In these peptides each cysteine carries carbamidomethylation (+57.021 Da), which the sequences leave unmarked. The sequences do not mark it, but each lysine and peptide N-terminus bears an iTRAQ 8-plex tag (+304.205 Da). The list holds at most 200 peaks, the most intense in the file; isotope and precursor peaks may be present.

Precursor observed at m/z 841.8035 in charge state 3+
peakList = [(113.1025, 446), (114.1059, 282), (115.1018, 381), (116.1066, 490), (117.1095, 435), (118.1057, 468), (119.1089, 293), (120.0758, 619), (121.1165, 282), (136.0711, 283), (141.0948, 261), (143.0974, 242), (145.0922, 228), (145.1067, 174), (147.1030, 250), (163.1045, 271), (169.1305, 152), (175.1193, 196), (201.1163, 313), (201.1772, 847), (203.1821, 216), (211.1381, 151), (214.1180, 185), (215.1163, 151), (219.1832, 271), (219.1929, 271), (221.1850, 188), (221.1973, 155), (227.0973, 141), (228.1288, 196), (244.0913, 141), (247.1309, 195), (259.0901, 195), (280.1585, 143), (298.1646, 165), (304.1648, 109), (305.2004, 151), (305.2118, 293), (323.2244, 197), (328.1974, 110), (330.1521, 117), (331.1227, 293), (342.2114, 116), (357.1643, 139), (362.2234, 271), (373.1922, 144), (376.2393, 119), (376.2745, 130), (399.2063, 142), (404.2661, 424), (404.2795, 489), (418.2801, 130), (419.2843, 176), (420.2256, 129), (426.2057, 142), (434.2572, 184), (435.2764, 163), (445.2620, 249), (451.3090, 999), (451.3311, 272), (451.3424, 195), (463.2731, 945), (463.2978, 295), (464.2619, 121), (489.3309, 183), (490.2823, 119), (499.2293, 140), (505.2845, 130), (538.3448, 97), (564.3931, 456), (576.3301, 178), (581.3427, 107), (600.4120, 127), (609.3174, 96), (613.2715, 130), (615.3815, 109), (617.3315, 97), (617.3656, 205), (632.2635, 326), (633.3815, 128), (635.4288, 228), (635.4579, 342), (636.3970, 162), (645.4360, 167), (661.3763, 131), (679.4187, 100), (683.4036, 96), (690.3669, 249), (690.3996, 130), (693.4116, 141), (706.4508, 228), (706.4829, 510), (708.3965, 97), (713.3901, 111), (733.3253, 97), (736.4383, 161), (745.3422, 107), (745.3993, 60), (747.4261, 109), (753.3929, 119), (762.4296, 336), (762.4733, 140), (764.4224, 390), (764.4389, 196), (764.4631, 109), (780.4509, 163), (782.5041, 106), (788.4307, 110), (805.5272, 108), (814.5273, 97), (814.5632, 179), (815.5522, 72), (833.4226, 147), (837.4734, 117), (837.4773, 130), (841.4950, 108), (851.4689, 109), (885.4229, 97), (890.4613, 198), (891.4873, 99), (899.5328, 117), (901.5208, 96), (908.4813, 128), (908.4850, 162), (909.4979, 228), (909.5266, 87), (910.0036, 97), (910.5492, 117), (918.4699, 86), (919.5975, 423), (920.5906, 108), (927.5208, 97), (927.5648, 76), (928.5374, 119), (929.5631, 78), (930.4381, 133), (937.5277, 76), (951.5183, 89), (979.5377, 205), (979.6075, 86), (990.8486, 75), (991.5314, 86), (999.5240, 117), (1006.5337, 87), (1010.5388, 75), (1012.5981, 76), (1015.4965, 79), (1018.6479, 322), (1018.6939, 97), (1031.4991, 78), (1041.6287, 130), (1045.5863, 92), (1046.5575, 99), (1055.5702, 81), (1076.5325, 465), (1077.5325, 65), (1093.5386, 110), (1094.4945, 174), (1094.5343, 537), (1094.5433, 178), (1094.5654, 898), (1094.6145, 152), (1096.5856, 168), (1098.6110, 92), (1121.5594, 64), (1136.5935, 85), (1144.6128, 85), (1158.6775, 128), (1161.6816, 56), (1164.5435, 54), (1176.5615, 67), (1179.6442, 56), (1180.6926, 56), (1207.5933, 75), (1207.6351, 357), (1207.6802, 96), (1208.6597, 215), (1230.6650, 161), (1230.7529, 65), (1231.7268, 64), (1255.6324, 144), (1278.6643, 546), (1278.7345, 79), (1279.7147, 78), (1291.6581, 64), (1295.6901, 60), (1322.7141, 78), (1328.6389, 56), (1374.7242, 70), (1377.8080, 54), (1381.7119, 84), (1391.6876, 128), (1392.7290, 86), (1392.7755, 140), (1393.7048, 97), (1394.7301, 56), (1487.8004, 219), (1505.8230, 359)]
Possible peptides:
- GTPGFSGADLANLVNVAALK (confident, 99%)
Formula: C99[13C]14H187N29[15N]2O33; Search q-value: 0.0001; Order taken from the database: G1-T2, P3-G4, A8-D9, N15-V16, L19-K20
Identified fragments: y2 564.3931; y3 635.4288; y4 706.4829; y6 919.5975; y7 1018.6479; b2 463.2731; b4 617.3656; b5 764.4224; b6 851.4689; b7 908.4813; b9 1094.5433; b10 1207.6351; b11 1278.6643; b12 1392.7290; y12-NH3++ 764.4631; b7-H2O 890.4613; b9-H2O 1076.5325; b12-H2O 1374.7242; b13-H2O 1487.8004; internal-GAD 244.0913; internal-SGAD 331.1227; intact tag 305.2118; tag reporter 113.1025; tag reporter 114.1059; tag reporter 115.1018; tag reporter 116.1066; tag reporter 117.1095; tag reporter 118.1057; tag reporter 119.1089; tag reporter 121.1165; b9-H2O isotope 1077.5325

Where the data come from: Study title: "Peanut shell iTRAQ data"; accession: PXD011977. The sample was obtained from Arachis hypogaea. Conditions of this sample: run type: fraction series; material: shell; extract: high-pH reversed-phase peptide fraction; itraq channels: mixed treatment conditions. Proteins were proteolysed with trypsin. The instrument was TripleTOF 5600.